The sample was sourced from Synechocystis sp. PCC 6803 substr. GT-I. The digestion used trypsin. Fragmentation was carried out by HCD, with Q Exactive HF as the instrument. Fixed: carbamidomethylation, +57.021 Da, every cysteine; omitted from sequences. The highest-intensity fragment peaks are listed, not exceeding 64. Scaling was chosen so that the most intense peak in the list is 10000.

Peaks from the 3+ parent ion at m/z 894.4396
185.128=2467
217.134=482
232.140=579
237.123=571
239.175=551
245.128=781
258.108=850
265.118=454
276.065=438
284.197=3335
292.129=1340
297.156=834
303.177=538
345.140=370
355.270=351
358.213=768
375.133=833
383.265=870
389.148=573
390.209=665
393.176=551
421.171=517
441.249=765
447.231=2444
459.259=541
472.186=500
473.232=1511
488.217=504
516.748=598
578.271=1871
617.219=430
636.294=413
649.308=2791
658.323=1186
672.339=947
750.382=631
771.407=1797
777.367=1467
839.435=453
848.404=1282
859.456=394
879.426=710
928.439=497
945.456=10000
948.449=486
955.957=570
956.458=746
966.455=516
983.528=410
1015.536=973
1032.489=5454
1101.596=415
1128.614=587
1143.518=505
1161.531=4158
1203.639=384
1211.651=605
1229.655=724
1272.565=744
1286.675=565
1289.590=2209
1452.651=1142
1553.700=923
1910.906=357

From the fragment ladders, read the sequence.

From precursor m/z 894.4396 and charge 3+, the neutral mass comes to 2680.297 Da.

y ions: C-terminus first, starting mass water plus a proton (19.018):
y2 232.140: +213.122 = maybe G + R, or N + V; order not shown
y3 303.177: +71.037 = A
y4 390.209: +87.032 = S
y5 447.231: +57.022 = G
y6 578.271: +131.040 = M
y7 649.308: +71.037 = A
y8 777.367: +128.059 = Q
y9 848.404: +71.037 = A
y10 945.456: +97.052 = P
y11 1032.489: +87.033 = S
y12 1161.531: +129.042 = E
y13 1289.590: +128.059 = Q
y14 1452.651: +163.061 = Y
y15 1553.700: +101.049 = T
y(n) 1910.906: +357.206 = a gap, left open
Subtracting the last y ion from MH+: 770.40 = a gap, left open

The b-ion series, read from the N-terminus, with a start of 1.007 (one proton):
b2 185.128: +184.121 = maybe A + L/I; order not shown
b3 284.197: +99.069 = V
b4 383.265: +99.068 = V
b6 658.323: +275.058 = maybe C(+57.02) + D; order not shown
b7 771.407: +113.084 = L/I
b9 1015.536: +244.129 = maybe F + P, or L/I + M; order not shown
b10 1128.614: +113.078 = L/I
b11 1229.655: +101.041 = T

The steps fix <gap 184.121>VV<gap 275.058>L<gap 244.129>LTYQESPAQAMGSA<gap 213.122>, where a mass stands for residues that they leave open. Mass does not tell L from I, so L stands for either.

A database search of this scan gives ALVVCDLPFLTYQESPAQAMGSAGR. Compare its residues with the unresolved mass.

Gap 184.121 -> AL (184.121)
Gap 275.058 -> C[Carbamidomethyl]D (275.058)
Gap 244.129 -> PF (244.121)
Gap 213.122 -> GR (213.123)
Calculated mass 2680.299 Da; observed 2680.297 Da.

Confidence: very high
Peak annotations:
185.128,b_2
217.134,int(PF-28)
232.140,y_2
237.123,int(TY-28)
245.128,int(PF)
258.108,int(QE)
265.118,int(TY)
276.065,int(CD)
284.197,b_3
292.129,int(YQ)
297.156,int(PAQ)
303.177,y_3
345.140,int(QES)
355.270,a_4
358.213,int(LPF)
375.133,int(VCD)
383.265,b_4
389.148,int(CDL)
390.209,y_4
393.176,int(TYQ)
421.171,int(YQE)
447.231,y_5
459.259,int(PFLT)
473.232,y_10^2+
488.217,int(VCDL)
516.748,y_11^2+
578.271,y_6
636.294,y_13-18^2+
649.308,y_7
658.323,b_6
750.382,int(PFLTYQ)
771.407,b_7
777.367,y_8
848.404,y_9
945.456,y_10
955.957,y_18^2+
956.458,y_18^2+ isotope
1015.536,b_9
1032.489,y_11
1128.614,b_10
1143.518,y_12-18
1161.531,y_12
1211.651,b_11-18
1229.655,b_11
1272.565,y_13-17
1289.590,y_13
1452.651,y_14
1553.700,y_15
1910.906,y_18